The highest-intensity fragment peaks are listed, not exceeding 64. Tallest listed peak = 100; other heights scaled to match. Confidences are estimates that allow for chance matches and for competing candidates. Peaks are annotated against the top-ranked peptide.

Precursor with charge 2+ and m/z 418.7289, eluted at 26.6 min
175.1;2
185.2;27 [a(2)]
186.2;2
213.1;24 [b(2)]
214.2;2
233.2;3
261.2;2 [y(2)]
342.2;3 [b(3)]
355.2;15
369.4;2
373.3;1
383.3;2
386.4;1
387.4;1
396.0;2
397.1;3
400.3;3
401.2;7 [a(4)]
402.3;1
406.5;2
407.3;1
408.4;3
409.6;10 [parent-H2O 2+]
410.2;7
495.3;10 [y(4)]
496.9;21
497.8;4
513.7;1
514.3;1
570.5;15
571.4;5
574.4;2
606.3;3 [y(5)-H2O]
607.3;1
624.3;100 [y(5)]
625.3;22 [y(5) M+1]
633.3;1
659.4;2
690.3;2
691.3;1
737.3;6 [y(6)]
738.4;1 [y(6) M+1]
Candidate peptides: {"VIESFNK": 0.99}
Modified residues: none
Molecular formula: C38H61N9O12
Precursor mass error: -0.9 ppm
Explained intensity: 66%
Bond coverage: 4 of 6
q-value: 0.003
Organism: Clostridioides difficile
Measured neutral mass: 835.443 Da
Order not fixed by the main ion series: S4-F5, N6-K7

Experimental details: Taxon: Clostridioides difficile 630. Recorded for this sample: strain: 630Δerm; material: cells; extract: cytosolic protein fraction; medium: brain heart infusion (BHI) complex medium; time: early stationary phase; internal standard: 15N-labelled cells grown on 15N-CDCM. Digestion of the proteins employed trypsin. Setup: LTQ Orbitrap Velos, CID. Low-resolution MS/MS; allow 0.5 m/z on fragment masses.